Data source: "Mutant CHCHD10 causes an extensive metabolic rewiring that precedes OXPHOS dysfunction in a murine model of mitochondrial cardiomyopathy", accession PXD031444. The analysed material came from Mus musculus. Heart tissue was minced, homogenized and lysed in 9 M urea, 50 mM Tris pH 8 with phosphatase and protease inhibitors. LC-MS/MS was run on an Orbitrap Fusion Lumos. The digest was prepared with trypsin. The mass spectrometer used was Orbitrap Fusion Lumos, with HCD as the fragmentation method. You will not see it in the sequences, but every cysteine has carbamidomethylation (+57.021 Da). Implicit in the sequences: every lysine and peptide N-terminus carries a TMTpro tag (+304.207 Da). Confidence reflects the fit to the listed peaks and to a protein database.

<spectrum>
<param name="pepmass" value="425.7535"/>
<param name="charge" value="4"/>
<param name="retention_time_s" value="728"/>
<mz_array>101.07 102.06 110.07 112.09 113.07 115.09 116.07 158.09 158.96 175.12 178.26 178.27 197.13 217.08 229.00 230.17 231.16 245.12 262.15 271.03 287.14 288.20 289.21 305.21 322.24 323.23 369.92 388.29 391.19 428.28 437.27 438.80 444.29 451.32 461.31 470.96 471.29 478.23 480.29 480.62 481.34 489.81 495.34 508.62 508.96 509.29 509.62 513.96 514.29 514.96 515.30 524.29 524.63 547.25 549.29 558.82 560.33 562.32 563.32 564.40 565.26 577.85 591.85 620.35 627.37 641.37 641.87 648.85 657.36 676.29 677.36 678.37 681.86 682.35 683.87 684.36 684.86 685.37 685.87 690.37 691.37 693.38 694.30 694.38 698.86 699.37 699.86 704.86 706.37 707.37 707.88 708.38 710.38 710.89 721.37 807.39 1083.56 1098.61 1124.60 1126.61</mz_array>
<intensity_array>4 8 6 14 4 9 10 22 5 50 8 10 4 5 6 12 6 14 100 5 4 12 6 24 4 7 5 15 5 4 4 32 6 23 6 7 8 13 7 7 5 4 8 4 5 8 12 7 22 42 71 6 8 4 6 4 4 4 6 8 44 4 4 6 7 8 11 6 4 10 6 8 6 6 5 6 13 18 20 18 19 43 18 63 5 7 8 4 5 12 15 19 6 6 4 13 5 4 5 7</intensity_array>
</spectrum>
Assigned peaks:
175.12	y1 +R
262.15	y2 +S
391.19	y3 +E
478.23	y4 +S
565.26	y5 +S
694.30	y6 +E
807.39	y7 +L
620.35	y8^2 +K
461.31	b1 +R
231.16	b1^2
437.27	b6^3
480.29	b7^3 +E
158.09	y1-17
245.12	y2-17
547.25	y5-18
676.29	y6-18
438.80	b2-17^2
495.34	b3-17^2
102.06	immonium E
112.09	immonium R-17
305.21	tag ion
480.62	b7^3 iso1
Proposed sequence: RKLESSESR - 99%
Modifications: only the fixed ones | Formula: C59[13C]14H128N18[15N]4O23 | Theoretical neutral mass: 1698.9874 Da | Mass error: -1.5 ppm | Share of listed intensity explained: 34% | Species: Mus musculus | Neutral mass: 1698.985 Da | Order not fixed by the main ion series: none